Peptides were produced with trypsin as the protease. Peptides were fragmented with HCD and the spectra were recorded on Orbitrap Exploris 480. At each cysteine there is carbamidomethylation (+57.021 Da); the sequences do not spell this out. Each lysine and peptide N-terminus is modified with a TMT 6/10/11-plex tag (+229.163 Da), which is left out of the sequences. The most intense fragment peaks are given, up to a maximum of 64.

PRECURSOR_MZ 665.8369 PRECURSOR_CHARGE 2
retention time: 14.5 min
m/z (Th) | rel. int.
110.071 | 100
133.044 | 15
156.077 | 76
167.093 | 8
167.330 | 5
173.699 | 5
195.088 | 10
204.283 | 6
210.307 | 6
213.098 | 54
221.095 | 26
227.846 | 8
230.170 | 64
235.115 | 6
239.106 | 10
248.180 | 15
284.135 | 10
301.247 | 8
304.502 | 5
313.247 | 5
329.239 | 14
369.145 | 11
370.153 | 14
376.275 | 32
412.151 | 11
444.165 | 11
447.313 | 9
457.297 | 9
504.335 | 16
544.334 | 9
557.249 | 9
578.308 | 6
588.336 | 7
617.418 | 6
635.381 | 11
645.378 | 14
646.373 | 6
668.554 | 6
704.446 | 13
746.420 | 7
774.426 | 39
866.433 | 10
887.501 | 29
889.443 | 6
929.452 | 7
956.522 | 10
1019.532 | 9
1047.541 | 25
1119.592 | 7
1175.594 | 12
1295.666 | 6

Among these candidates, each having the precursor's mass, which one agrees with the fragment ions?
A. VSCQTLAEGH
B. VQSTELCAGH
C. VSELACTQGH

Answer: B
Matching the b and y ions to the spectrum gives 4 for A, 13 for B and 4 for C.

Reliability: 0.99
Fragment assignments:
156.077,y1
213.098,y2
284.135,y3
444.165,y4
557.249,y5
329.239,b1
457.297,b2
544.334,b3
645.378,b4
774.426,b5
887.501,b6
1047.541,b7
1175.594,b9
195.088,y2-H2O
301.247,a1
746.420,a5
1019.532,a7
110.071,imm. H
133.044,imm. C(cam)
230.170,tag ion